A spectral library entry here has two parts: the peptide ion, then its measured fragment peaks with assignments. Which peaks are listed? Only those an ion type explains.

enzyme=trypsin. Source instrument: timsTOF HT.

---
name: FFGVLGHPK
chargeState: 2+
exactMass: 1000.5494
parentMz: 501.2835
mz: [244.169,267.152,295.145,308.170,352.168,381.227,438.246,551.330,650.404,707.421,758.396,854.484]
intensity: [2,5,5,10,7,3,12,20,6,100,5,12]
ann: ["y2","a2","b2","LGH internal","b3","y3","y4","y5","y6","y7","b7","y8"]
Assignment confidence: near certain, 99%

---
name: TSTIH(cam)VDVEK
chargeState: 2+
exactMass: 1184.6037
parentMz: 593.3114
mz: [375.225,490.250,584.304,589.324,597.301,668.377,696.366,783.404,811.397,882.468,896.481,910.461,979.518,997.528,1021.493,1039.509,1084.571,1185.613]
intensity: [1,1,8,2,1,2,2,8,8,4,3,6,2,4,1,8,6,100]
ann: ["y3","y4","prec-H2O^2+","y5","b5","a6","b6","y6","b7","a8","y7","b8","y8-H2O","y8","b9-H2O","b9","y9","prec"]
Assignment confidence: very likely, 90%

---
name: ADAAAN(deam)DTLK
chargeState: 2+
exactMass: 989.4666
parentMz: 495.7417
mz: [258.108,476.269,573.291,591.297,662.336,715.364,733.370,804.412,919.437]
intensity: [18,5,4,30,100,4,51,49,10]
ann: ["b3","y4","y5-H2O","y5","y6","y7-H2O","y7","y8","y9"]
Assignment confidence: near certain, 99%